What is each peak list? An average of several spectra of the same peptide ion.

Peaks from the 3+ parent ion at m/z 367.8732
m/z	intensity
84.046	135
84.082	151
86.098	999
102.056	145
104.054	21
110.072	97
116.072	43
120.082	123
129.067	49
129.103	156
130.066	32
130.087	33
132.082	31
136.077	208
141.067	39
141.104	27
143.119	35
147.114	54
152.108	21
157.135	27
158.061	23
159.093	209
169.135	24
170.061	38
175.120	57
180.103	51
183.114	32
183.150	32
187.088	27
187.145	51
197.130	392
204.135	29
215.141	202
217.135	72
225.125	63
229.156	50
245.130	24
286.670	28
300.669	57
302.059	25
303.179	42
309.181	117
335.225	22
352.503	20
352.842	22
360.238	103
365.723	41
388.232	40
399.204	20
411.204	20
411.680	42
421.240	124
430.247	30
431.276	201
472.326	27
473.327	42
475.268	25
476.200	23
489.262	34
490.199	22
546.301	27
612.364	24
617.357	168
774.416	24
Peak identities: {"y1 +K": 147.114, "y3 +GR": 360.238, "y4 +A": 431.276, "y5 +W": 617.357, "y5(2+)": 309.181, "y6(2+) +I": 365.723, "y7(2+) +E": 430.247, "y1-H2O": 129.103, "y1-NH3": 130.087, "y5-NH3(2+)": 300.669, "y7-H2O(2+)": 421.240, "b2-H2O": 225.125, "a1": 102.056, "a2": 215.141, "AG internal": 129.067, "E-H2O immonium": 84.046, "K-NH3 immonium": 84.082, "L/I immonium": 86.098, "W immonium": 159.093}
Possible identities: {"ELEIWAGRK": "99%"}
PTMs: none | Explained intensity: 59% | From protein: 1-phosphofructokinase (fruK, P0AEW9) | Position in protein: 190-198 | Species: Escherichia coli

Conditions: The sample under study is from Escherichia coli. How were the ions fragmented? By HCD.